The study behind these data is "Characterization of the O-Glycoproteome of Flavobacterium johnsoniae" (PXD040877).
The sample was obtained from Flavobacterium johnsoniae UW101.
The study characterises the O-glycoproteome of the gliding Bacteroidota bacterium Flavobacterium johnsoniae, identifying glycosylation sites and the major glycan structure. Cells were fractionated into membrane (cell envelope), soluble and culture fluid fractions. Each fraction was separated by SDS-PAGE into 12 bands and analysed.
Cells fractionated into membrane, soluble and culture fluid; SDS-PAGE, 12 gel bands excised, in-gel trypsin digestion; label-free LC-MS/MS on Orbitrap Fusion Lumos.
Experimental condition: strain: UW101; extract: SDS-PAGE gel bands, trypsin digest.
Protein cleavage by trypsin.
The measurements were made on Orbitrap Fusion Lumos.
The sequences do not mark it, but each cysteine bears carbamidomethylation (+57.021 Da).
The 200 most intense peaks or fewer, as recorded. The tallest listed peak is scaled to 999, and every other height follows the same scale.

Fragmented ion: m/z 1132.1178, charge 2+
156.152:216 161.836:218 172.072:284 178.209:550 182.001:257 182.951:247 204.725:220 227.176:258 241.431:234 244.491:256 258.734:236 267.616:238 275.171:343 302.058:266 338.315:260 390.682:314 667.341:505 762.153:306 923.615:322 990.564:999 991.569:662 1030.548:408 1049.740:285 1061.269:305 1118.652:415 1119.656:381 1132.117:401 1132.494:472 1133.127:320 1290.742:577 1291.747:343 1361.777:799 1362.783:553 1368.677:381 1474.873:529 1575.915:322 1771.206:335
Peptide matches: {"SVQSGQTTIAATKPIIGTYAAGK": 0.90}
Mods: none | Chemical formula: C99H167N27O33 | Calculated mass: 2262.2220 Da | Mass error: -0.4 ppm | Source protein: Uncharacterized protein (Fjoh_2052, A5FI92) | Location: 291-313 | Species: Flavobacterium johnsoniae
Interpreted peaks: 275.171 [y3]; 667.341 [y7]; 990.564 [y10]; 1118.652 [y11]; 1290.742 [y13]; 1361.777 [y14]; 1474.873 [y15]; 1575.915 [y16]; 1030.548 [b21++]; 1132.117 [parent++]; 227.176 [internal II]; 991.569 [y10 iso1]; 1119.656 [y11 iso1]; 1291.747 [y13 iso1]; 1362.783 [y14 iso1]